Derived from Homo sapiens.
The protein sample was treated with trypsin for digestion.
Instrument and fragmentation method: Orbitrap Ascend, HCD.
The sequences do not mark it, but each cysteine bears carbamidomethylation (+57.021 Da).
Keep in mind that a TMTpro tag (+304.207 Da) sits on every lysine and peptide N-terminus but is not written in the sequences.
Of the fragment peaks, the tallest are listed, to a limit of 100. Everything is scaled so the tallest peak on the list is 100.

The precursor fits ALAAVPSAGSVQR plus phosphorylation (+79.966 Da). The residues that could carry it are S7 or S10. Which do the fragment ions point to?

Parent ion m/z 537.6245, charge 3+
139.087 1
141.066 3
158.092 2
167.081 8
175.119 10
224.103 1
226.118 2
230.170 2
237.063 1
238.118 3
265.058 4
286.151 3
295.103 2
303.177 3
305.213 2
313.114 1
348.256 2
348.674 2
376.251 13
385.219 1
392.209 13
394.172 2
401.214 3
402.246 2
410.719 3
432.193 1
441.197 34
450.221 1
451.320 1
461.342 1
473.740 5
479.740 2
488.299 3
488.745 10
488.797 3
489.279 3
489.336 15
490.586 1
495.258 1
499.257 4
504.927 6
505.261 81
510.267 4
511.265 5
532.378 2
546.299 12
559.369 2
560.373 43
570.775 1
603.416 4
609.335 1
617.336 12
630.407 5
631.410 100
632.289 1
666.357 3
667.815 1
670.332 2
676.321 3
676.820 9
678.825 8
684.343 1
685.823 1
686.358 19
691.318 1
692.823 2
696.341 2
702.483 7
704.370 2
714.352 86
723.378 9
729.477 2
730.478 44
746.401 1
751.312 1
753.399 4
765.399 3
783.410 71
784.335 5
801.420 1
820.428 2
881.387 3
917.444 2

Placement on S7 fits y4 at 489.279, y5 at 546.299 and y6 at 617.336; placement on S10 does not. The modification is on S7: ALAAVPS[+79.9663]AGSVQR.

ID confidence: secure
Labelled peaks:
mz,ion
631.41,b4
783.41,y8-H3PO4
730.48,b5
560.37,b3
441.20,y8 2+
686.36,y7-H3PO4
489.34,b2
376.25,b1
392.21,y8-H3PO4 2+
546.30,y5
617.34,y6
175.12,y1
702.48,a5
784.34,y7
603.42,a4
265.06,internal PS[+79.9663]
286.15,y2-NH3
489.28,y4
881.39,y8
303.18,y2
402.25,y3
348.26,a1
532.38,a3
158.09,y1-NH3
305.21,whole tag
432.19,y8-H2O 2+
237.06,internal PS[+79.9663]-CO
385.22,y3-NH3
461.34,a2